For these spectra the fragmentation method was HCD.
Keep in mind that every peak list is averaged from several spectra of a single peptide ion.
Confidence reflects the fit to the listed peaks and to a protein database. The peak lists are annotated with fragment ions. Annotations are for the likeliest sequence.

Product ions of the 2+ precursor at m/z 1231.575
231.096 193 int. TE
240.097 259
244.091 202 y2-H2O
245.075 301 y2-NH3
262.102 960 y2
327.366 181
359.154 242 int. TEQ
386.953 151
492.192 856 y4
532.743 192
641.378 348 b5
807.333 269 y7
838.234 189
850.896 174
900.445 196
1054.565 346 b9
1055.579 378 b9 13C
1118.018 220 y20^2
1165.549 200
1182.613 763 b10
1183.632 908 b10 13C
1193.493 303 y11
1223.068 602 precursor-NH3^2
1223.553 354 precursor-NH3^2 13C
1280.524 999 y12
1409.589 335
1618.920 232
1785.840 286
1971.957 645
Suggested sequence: VQWKVDNALQSGNSQESVTEQD - good
Modifications: none | Chemical formula: C102H160N30O41 | Theoretical neutral mass: 2461.1357 Da | Explained intensity: 73% | Cleavages seen: 8 of 21 | Order taken from the database: V1-Q2, W3-V5, D6-L9, G12-Q15, E16-V18, T19-E20, Q21-D22